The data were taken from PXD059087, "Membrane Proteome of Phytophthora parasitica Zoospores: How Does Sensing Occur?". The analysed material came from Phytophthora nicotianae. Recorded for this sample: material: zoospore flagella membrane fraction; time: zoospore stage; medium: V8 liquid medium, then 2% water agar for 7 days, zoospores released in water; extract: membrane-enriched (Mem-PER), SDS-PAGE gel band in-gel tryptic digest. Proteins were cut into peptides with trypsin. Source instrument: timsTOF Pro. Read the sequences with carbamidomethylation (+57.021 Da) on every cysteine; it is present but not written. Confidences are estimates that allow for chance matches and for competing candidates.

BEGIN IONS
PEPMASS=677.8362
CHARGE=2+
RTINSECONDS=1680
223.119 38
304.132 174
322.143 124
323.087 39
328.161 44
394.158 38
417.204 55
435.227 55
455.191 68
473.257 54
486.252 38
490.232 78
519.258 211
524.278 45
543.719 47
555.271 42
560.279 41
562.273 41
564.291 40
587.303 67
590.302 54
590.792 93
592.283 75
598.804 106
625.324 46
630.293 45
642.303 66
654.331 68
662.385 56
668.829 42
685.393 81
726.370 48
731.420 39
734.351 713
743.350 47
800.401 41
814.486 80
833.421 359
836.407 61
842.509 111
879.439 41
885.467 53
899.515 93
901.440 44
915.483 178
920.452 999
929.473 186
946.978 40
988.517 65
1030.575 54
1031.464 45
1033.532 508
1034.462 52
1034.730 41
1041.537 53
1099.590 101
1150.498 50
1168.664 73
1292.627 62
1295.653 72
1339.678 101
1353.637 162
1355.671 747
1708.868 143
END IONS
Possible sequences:
1. ASYLSVSQWADK: near certain
Error: +1.0 ppm
Backbone bonds with an ion: 6 of 11
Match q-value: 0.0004
Order not fixed by the main ion series: A1-S2, S7-Q8, W9-K12
Annotation:
m/z 304.13: b(3)-H2O
m/z 322.14: b(3)
m/z 435.23: b(4)
m/z 519.26: y(4)
m/z 598.80: y(10)++
m/z 630.29: y(5)-NH3
m/z 668.83: precursor-H2O++
m/z 734.35: y(6)
m/z 833.42: y(7)
m/z 920.45: y(8)
m/z 1033.53: y(9)